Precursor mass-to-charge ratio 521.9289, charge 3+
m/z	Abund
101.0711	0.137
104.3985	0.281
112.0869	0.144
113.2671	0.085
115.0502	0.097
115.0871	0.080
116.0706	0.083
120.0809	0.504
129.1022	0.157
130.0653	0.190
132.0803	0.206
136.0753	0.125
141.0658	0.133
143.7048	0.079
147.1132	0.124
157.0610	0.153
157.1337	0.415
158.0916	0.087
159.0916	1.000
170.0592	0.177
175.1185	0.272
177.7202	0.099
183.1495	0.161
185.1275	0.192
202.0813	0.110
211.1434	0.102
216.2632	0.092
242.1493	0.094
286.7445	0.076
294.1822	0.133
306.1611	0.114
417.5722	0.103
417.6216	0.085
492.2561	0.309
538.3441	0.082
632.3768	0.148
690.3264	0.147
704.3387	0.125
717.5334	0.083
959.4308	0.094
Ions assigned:
175.1185: y1 +R
492.2561: y4 +VMS
690.3264: y11²⁺
185.1275: b2 +IA
704.3387: b6
158.0916: y1-NH3
157.1337: a2
112.0869: imm R-NH3
120.0809: imm F
159.0916: imm W
Possible identities:
1. IAWFADRPDVMSR (prob. 0.90)
Formula: C70H106N20O19S
Theoretical neutral mass: 1562.7664 Da
Mass error: -1.0 ppm
Matched intensity: 46%
Cleavages seen: 4 of 12
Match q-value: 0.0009
Measured neutral mass: 1562.765 Da

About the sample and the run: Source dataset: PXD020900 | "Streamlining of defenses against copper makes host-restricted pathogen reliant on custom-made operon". Material from Bordetella bronchiseptica was analysed. Experimental condition: material: cells; medium: Stainer-Scholte medium. The digesting enzyme was trypsin. The peptides were measured on Q Exactive.